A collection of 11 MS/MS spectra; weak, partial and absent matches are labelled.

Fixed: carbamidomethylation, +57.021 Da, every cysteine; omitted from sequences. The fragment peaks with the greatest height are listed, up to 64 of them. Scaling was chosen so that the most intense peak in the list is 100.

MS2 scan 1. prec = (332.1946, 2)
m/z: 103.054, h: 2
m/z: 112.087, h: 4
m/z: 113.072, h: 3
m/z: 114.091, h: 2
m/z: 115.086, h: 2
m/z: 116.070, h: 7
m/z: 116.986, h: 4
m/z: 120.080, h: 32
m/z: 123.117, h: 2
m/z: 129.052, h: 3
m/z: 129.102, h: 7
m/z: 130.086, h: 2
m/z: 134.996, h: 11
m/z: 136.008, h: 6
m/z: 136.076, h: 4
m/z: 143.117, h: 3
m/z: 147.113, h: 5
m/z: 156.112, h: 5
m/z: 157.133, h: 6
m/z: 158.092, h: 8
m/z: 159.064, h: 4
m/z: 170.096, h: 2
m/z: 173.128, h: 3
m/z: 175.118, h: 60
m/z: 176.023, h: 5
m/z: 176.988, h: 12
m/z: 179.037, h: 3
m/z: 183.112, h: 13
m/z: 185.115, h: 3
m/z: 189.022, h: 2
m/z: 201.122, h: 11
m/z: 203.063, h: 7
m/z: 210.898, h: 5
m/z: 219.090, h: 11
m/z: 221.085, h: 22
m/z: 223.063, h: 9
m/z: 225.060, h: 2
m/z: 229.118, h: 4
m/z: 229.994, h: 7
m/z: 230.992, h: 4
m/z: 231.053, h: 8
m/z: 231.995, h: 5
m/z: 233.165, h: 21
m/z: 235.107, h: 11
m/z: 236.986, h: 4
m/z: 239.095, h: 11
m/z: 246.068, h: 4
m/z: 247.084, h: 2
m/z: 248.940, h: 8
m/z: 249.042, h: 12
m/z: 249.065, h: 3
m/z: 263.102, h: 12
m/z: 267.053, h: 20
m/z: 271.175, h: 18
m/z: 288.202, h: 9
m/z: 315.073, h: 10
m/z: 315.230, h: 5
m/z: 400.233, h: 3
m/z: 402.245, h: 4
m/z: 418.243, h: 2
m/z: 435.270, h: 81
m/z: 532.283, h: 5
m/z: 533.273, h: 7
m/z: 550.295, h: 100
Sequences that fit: unknown

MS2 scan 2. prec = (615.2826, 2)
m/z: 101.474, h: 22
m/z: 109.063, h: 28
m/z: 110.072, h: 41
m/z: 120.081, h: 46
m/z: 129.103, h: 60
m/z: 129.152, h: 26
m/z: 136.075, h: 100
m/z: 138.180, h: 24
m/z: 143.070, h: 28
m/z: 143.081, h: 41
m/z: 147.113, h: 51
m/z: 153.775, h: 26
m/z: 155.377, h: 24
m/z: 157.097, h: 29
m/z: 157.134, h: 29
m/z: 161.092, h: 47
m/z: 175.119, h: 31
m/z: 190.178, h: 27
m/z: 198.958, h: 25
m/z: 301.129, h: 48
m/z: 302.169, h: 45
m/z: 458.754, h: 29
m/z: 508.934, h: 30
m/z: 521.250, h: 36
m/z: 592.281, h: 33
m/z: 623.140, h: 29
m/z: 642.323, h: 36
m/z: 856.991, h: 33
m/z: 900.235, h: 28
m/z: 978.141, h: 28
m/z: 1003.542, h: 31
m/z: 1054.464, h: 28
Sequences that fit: no peptide assigned

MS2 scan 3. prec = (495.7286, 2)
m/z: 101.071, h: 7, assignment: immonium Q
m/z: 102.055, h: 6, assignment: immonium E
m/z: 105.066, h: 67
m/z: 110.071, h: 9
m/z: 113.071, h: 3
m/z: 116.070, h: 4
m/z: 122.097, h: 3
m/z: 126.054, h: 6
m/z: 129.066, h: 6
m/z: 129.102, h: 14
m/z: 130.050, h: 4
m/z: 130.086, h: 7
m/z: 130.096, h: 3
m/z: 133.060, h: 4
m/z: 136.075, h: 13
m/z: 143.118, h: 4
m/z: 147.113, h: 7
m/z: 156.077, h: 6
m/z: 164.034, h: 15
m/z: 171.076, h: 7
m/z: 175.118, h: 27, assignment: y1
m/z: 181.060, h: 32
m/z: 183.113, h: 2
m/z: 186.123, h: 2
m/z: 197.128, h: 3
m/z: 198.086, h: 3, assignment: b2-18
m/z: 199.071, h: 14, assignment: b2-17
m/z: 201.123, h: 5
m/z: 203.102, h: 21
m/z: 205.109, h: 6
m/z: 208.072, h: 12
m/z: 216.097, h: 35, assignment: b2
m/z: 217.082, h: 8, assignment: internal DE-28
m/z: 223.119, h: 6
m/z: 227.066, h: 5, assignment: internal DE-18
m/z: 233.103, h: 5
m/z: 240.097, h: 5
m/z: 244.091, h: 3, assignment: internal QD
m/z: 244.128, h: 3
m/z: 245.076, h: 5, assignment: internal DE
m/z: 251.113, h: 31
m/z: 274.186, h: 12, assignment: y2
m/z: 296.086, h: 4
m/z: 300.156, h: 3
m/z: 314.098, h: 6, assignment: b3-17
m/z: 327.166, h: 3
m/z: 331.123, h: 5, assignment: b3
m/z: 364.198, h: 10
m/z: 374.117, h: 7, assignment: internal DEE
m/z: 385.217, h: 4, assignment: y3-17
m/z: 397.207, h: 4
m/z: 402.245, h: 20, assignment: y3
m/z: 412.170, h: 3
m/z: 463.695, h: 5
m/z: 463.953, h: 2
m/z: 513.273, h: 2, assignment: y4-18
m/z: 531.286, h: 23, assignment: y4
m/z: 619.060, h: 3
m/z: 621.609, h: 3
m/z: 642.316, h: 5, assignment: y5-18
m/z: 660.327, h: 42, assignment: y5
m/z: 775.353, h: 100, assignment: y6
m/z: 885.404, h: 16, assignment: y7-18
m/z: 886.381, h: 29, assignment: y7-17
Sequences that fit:
  SQDEEQVR (firm)

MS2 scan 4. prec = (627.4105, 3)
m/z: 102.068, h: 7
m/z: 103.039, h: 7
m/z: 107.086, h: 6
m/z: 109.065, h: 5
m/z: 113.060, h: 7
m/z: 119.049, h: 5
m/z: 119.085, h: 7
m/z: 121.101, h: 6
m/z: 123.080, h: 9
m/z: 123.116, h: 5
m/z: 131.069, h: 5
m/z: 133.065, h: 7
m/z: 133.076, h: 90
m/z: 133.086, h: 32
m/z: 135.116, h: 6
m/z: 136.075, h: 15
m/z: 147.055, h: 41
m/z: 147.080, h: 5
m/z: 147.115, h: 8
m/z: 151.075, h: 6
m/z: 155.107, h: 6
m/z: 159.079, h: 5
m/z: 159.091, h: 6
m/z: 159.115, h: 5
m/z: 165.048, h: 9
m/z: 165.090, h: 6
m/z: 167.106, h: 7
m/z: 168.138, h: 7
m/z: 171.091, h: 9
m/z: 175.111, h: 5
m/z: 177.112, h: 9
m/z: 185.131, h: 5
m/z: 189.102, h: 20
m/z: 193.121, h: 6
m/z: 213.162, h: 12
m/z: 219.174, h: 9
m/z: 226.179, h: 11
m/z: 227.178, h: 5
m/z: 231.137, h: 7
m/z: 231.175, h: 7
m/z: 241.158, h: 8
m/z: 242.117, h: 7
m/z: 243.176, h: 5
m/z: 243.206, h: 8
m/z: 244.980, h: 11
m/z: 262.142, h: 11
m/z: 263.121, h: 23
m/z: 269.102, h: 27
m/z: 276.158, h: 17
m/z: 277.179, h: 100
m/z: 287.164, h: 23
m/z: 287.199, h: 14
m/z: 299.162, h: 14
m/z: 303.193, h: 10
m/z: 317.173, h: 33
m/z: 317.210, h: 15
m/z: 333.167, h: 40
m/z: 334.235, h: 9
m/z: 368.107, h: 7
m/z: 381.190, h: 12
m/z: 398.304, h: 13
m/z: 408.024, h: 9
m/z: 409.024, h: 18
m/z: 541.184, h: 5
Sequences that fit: no confident match

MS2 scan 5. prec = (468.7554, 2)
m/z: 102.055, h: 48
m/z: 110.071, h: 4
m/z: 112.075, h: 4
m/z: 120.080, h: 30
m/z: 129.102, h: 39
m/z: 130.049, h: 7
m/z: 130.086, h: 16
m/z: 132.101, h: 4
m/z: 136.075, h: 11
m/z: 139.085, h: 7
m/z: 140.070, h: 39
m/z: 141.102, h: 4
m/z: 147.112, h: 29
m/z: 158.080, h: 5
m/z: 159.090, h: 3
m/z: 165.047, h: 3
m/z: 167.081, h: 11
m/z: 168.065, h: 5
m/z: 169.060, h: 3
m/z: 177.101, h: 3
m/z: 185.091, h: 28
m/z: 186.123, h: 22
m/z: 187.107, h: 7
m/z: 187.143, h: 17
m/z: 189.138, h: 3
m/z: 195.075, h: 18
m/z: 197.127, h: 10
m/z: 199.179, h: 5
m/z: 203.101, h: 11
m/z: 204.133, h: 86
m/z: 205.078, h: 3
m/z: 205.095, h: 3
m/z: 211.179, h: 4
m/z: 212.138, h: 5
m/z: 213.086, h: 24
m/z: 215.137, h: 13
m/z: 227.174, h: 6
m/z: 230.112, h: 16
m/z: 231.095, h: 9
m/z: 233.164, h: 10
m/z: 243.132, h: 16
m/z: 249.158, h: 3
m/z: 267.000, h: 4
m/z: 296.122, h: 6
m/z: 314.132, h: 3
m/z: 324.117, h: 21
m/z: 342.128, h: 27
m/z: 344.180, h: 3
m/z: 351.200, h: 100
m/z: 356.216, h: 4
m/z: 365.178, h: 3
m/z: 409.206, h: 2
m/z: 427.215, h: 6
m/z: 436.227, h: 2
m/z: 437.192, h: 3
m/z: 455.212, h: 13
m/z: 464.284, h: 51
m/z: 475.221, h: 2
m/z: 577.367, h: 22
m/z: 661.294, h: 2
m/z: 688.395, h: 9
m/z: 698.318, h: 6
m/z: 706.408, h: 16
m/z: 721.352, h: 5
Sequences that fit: no confident match

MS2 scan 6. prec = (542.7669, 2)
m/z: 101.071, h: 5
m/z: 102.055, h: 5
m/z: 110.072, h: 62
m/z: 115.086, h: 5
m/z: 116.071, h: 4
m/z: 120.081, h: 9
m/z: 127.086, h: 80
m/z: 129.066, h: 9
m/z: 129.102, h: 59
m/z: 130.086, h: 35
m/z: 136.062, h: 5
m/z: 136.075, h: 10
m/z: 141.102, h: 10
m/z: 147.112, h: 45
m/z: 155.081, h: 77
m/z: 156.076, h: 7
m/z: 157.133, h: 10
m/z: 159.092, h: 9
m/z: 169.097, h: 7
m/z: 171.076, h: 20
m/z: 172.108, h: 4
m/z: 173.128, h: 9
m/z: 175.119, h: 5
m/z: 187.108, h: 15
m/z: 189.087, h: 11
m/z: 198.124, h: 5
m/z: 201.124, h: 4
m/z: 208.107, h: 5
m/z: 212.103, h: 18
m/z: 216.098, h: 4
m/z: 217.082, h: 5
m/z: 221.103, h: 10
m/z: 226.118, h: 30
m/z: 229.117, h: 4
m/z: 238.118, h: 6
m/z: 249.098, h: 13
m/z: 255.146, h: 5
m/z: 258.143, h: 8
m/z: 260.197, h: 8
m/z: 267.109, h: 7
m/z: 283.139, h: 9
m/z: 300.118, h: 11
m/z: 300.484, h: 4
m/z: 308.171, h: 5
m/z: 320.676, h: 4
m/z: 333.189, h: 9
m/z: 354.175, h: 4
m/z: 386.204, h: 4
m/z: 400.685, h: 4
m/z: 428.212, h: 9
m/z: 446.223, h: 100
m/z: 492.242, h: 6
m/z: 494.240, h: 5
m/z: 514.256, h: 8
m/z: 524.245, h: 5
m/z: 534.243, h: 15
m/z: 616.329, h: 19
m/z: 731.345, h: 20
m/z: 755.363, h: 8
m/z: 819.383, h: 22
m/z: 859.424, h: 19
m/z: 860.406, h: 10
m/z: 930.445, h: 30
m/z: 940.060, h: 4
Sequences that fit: none found

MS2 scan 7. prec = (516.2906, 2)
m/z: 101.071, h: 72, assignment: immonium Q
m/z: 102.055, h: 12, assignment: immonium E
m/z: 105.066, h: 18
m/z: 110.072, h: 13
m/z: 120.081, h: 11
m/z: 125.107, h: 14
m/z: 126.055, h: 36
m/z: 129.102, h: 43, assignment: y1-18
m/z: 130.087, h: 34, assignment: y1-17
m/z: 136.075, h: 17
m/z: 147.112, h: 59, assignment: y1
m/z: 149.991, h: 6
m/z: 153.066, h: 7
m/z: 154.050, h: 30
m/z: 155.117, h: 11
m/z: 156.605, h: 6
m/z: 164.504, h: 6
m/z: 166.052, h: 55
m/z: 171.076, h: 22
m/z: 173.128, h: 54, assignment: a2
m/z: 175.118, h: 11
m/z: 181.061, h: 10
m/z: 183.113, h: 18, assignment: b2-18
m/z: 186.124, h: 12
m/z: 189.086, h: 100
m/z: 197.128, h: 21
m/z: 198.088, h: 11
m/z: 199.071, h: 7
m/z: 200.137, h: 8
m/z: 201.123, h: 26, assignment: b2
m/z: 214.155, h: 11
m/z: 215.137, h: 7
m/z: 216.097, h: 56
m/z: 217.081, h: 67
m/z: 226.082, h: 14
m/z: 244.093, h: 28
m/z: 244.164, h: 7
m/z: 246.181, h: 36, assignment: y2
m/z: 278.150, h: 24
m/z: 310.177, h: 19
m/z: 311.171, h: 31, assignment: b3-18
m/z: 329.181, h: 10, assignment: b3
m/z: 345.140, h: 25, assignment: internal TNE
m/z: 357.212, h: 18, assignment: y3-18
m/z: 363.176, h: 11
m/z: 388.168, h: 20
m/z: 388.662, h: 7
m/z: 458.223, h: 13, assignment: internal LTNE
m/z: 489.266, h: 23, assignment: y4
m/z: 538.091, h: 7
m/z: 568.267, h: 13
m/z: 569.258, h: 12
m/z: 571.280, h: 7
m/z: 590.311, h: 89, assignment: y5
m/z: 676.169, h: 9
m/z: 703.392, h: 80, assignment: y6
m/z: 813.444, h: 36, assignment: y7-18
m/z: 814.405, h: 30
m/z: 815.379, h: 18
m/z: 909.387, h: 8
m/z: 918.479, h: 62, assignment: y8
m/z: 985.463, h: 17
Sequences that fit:
  LSQLTNEVK (firm)

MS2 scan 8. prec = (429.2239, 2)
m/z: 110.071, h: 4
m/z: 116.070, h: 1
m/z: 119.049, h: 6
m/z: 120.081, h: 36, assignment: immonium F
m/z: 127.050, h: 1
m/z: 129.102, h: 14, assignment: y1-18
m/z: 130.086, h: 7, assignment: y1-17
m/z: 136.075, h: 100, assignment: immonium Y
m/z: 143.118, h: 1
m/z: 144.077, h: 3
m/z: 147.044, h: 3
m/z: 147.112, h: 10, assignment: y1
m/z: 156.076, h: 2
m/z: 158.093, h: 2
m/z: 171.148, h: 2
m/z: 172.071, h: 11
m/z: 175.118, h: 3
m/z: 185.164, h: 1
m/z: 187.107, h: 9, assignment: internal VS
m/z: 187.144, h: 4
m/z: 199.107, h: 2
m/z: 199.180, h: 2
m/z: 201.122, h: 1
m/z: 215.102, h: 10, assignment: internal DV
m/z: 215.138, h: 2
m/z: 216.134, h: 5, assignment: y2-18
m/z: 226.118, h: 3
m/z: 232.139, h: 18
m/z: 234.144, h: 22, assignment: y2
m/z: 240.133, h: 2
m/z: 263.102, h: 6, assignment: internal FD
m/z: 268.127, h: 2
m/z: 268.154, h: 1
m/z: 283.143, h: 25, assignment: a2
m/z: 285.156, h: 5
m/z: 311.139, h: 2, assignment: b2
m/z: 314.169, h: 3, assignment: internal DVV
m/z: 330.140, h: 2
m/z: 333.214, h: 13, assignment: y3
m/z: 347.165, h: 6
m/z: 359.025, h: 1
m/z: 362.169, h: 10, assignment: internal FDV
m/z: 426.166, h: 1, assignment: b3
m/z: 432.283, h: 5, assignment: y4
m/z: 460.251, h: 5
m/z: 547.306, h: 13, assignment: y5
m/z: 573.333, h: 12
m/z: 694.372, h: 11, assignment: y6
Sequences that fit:
  YFDVVSK (good)

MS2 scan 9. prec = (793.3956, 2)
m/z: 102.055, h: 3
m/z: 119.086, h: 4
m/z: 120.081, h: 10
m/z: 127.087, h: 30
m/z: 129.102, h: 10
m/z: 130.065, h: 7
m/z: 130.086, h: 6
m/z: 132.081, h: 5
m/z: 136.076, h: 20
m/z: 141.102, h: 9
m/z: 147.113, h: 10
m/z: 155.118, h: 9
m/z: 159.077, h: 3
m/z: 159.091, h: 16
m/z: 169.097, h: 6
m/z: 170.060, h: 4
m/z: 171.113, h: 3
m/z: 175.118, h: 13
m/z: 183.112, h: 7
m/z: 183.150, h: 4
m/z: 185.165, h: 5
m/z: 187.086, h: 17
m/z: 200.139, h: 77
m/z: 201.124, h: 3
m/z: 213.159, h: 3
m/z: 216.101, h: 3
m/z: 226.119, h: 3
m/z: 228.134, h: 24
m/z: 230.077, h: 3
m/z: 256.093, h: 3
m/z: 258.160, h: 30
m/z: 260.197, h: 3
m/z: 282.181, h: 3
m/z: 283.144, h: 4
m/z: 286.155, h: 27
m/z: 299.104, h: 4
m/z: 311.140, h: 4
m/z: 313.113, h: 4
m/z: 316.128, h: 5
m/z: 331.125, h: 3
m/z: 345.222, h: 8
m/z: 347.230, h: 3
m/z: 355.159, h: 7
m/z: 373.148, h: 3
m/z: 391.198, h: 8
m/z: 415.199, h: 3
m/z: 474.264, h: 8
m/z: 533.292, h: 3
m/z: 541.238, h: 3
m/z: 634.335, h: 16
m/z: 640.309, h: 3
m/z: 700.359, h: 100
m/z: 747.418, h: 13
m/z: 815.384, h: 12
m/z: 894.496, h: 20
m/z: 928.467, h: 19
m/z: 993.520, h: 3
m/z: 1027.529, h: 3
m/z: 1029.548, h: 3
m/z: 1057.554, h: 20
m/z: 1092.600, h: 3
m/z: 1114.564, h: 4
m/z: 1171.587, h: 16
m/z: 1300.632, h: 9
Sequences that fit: not identified

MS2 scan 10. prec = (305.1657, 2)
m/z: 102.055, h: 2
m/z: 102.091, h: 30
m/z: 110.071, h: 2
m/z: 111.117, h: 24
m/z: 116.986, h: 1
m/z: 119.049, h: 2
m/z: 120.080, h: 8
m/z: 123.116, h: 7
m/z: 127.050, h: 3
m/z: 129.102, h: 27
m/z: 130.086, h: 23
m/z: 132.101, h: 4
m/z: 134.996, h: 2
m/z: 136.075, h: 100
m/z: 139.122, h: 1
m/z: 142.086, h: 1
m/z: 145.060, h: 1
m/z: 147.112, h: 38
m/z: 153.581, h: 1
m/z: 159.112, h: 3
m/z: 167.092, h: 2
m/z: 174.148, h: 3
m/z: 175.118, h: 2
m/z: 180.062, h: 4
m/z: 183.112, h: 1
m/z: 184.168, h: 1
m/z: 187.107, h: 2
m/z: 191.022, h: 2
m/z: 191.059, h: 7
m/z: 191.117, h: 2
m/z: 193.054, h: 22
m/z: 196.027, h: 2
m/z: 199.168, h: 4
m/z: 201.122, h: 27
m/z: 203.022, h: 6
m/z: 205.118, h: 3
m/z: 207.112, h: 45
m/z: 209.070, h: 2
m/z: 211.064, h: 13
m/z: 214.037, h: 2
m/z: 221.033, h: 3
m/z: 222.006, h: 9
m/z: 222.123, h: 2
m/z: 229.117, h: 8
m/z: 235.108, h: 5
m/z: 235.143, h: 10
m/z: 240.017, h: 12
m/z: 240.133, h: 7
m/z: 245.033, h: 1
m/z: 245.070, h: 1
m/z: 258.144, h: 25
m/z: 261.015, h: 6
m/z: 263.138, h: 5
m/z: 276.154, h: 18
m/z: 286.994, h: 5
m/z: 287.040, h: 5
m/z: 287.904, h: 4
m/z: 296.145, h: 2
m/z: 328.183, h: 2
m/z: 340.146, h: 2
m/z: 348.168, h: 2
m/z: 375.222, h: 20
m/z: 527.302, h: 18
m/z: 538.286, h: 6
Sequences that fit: unknown

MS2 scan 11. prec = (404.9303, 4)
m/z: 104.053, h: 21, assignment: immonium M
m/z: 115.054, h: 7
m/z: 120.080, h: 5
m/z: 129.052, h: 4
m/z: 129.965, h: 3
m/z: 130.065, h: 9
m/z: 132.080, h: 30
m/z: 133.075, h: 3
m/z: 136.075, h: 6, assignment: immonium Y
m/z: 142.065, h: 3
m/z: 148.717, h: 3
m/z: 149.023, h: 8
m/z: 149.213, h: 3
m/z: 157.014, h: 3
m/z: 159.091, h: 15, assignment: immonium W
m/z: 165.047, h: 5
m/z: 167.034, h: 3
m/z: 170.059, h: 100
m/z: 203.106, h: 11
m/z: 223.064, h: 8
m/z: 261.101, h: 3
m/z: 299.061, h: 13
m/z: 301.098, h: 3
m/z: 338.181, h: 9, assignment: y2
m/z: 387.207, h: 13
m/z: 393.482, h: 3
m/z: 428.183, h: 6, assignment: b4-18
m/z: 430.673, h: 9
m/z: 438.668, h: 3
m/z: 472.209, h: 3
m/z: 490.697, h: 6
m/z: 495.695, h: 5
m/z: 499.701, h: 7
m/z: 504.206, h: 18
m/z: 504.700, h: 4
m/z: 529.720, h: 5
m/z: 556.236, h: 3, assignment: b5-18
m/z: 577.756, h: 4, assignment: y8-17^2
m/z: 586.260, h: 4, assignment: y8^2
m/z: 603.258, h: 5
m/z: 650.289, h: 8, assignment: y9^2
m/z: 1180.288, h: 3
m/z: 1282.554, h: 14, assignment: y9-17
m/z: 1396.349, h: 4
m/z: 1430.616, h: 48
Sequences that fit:
  TSEQQKDM[Oxidation]WEYR (tentative)

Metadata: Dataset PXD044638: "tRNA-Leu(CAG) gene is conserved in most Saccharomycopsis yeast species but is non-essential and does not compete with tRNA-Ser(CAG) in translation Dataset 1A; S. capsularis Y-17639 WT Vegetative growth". Species of origin: Saccharomycopsis capsularis. Cells scraped from plates, lysed and digested with LysC/trypsin using Preomics iST kit, with or without iST column fractionation; C18 nanoLC (60 or 180 min gradient) on Q Exactive, data-dependent top-12 HCD. enzyme=trypsin. Data were collected on Q Exactive. Fragment peaks have been charge-reduced to 1+ wherever their charge could be determined.